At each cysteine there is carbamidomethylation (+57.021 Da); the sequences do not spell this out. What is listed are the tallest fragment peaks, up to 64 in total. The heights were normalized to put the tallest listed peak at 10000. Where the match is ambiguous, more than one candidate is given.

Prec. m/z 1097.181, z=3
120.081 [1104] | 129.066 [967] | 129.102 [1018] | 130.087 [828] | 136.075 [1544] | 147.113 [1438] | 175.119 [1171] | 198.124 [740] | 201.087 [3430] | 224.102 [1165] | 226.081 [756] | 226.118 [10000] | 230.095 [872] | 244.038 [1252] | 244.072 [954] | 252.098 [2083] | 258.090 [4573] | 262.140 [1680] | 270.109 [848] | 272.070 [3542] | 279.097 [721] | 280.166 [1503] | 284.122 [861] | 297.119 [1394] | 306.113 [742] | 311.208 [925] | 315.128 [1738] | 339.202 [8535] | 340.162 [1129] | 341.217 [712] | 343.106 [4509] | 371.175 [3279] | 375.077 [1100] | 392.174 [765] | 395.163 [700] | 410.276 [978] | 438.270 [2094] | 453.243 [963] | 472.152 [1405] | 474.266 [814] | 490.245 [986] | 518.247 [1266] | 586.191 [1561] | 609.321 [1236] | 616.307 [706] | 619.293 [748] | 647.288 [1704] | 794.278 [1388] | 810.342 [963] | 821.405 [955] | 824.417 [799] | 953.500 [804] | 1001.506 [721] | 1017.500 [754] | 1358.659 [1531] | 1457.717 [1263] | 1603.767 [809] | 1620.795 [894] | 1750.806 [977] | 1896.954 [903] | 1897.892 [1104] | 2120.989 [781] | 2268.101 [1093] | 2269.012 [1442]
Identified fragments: 339.202 internal PQL | 343.106 b3 | 272.070 b2 | 371.175 internal PCL | 438.270 internal PQLV | 315.128 internal AEN | 647.288 internal PCLFE | 262.140 y2 | 586.191 b5 | 136.075 immonium Y | 1358.659 y11 | 147.113 y1 | 472.152 b4 | 297.119 internal AEN-H2O | 794.278 b7-NH3 | 1457.717 y12 | 609.321 y5 | 340.162 internal NPQ | 120.081 immonium F | 129.102 y1-H2O | 453.243 internal NPQL | 810.342 internal PCLFEY | 821.405 y7 | 244.072 a2 | 1896.954 y15 | 1620.795 y13 | 130.087 y1-NH3 | 1603.767 y13-NH3 | 341.217 internal QLV
Possible identities:
#1 (pyro)-QCAENPQLVPCLFEYVYFARPDSFIDK (0.90)
Modifications: cyclisation to pyroglutamate on the N-terminus; Molecular formula: C151H217N35O44S2; Explained intensity: 51%; Cleavages seen: 12 of 26; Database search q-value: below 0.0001; Organism: Proteus mirabilis; Measured neutral mass: 3288.521 Da; Order not shown by the fragments: Q1-C2, P6-L12, F13-E14, Y17-R20, P21-D22, S23-I25

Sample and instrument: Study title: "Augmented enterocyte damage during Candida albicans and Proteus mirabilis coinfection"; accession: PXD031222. Species in the dataset: Candida albicans and Proteus mirabilis HI4320. The sample: strain: HI4320; medium: KBM cell culture medium; treatment: none (unconditioned medium); time: 5 h. The protein sample was treated with trypsin for digestion. These spectra were measured on Q Exactive HF.